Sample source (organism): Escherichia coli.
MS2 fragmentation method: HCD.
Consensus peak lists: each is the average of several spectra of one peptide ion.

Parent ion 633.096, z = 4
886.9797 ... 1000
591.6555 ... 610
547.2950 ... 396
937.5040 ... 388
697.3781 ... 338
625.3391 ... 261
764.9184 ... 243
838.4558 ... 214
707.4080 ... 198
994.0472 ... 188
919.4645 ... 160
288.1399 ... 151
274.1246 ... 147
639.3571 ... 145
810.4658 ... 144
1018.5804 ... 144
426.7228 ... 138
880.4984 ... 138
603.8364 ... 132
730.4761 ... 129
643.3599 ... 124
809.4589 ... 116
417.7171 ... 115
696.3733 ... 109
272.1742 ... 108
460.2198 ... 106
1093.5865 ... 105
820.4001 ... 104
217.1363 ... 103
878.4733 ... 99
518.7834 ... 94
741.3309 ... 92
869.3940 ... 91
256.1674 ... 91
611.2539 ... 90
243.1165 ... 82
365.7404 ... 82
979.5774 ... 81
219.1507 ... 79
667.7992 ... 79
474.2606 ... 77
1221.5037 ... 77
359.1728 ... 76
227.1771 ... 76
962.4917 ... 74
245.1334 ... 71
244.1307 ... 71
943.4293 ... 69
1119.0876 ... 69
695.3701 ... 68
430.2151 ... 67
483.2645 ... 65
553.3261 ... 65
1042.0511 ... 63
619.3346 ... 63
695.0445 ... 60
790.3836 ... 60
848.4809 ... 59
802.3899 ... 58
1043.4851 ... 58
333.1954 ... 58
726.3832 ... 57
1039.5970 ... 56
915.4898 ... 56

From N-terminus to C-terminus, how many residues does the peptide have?
The peptide is 23 residues long.

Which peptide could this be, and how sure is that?
GVMAALLTPFDQQQALDKASLRR
Probability correct: 99%
Other possibilities: n/a

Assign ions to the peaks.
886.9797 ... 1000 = y15++
591.6555 ... 610 = y15+++
547.2950 ... 396 = ?
937.5040 ... 388 = y16++
697.3781 ... 338 = ?
625.3391 ... 261 = y16+++
764.9184 ... 243 = y13++
838.4558 ... 214 = y14++
707.4080 ... 198 = y12++
994.0472 ... 188 = y17++
919.4645 ... 160 = ?
288.1399 ... 151 = b3+
274.1246 ... 147 = internal MAA
639.3571 ... 145 = ?
810.4658 ... 144 = ?
1018.5804 ... 144 = ?
426.7228 ... 138 = ?
880.4984 ... 138 = ?
603.8364 ... 132 = ?
730.4761 ... 129 = y6+
643.3599 ... 124 = ?
809.4589 ... 116 = ?
417.7171 ... 115 = ?
696.3733 ... 109 = ?
272.1742 ... 108 = ?
460.2198 ... 106 = ?
1093.5865 ... 105 = ?
820.4001 ... 104 = ?
217.1363 ... 103 = internal PF-CO
878.4733 ... 99 = y15-NH3++
518.7834 ... 94 = ?
741.3309 ... 92 = ?
869.3940 ... 91 = ?
256.1674 ... 91 = internal AAL
611.2539 ... 90 = ?
243.1165 ... 82 = ?
365.7404 ... 82 = y6++
979.5774 ... 81 = ?
219.1507 ... 79 = ?
667.7992 ... 79 = ?
474.2606 ... 77 = ?
1221.5037 ... 77 = ?
359.1728 ... 76 = ?
227.1771 ... 76 = internal LL
962.4917 ... 74 = ?
245.1334 ... 71 = internal PF
244.1307 ... 71 = internal DK
943.4293 ... 69 = ?
1119.0876 ... 69 = ?
695.3701 ... 68 = ?
430.2151 ... 67 = b5+
483.2645 ... 65 = ?
553.3261 ... 65 = ?
1042.0511 ... 63 = ?
619.3346 ... 63 = ?
695.0445 ... 60 = ?
790.3836 ... 60 = ?
848.4809 ... 59 = ?
802.3899 ... 58 = ?
1043.4851 ... 58 = ?
333.1954 ... 58 = ?
726.3832 ... 57 = ?
1039.5970 ... 56 = ?
915.4898 ... 56 = ?